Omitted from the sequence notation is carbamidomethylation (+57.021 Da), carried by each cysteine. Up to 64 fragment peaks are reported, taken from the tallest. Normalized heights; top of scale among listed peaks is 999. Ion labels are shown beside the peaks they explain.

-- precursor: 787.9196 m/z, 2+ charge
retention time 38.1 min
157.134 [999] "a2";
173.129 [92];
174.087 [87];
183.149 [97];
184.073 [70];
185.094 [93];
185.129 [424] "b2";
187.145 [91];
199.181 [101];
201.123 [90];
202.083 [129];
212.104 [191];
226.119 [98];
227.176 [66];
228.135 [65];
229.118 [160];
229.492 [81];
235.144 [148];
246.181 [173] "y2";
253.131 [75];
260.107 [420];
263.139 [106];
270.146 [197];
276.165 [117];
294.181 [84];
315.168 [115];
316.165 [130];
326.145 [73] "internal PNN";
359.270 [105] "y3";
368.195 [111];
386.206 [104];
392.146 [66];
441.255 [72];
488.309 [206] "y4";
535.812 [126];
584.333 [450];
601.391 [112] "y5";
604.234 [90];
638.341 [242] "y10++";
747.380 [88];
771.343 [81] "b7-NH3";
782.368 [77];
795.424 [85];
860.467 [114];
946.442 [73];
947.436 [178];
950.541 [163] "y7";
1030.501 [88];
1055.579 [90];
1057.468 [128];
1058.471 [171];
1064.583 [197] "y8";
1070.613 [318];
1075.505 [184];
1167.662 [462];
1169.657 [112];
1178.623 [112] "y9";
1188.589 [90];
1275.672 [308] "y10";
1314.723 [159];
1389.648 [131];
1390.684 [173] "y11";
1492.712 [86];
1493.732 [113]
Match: ALDPNNYWIEIVK [99%]
Monoisotopic mass: 1573.8140 Da
Bonds covered: 9 of 12
Order taken from the database: A1-L2, Y7-W8, V12-K13

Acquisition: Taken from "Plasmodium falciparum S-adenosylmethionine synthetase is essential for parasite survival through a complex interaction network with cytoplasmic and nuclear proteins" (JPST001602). The proteins were cleaved with trypsin. MS2 fragmentation method: HCD.